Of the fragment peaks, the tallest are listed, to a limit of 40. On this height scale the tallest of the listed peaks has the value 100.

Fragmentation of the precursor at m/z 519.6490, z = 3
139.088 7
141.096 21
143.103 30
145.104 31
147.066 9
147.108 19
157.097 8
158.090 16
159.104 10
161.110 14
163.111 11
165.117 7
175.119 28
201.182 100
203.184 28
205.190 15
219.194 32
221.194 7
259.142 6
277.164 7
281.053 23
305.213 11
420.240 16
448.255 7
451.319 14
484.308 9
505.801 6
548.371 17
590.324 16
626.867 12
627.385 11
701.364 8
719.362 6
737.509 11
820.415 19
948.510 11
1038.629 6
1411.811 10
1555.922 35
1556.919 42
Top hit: (itraq8)-K(itraq8)TEAAATTR
Confidence: 90%
Next best: n/a
PTMs: an iTRAQ 8-plex tag on the N-terminus and an iTRAQ 8-plex tag on K1; Chemical formula: C52[13C]14H117N19[15N]2O21; Error: +7.0 ppm; Intensity explained: 27%; Backbone bonds with an ion: 6 of 8; Source protein: Microtubule-associated protein 4 (MAP4, P27816); Location: 959-967; Measured neutral mass: 1555.925 Da
Identified fragments:
y1-NH3	158.090
y1	175.119
y2-NH3	259.142
cleaved tag	305.213
y4	448.255
b3(2+)	484.308
y6	590.324
y7-H2O	701.364
y7	719.362
b1	737.509
y8	820.415
b4	1038.629
precursor	1556.919

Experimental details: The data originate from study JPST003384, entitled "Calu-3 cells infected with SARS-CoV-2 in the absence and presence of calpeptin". The origin of the sample is Homo sapiens. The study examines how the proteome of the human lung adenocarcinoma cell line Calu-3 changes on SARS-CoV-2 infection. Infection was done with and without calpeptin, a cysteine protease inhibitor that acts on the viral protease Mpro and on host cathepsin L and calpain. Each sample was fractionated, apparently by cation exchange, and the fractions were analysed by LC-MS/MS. The sample: strain: Calu-3; material: cells. Protein digestion was performed with trypsin. Instrument | TripleTOF 5600.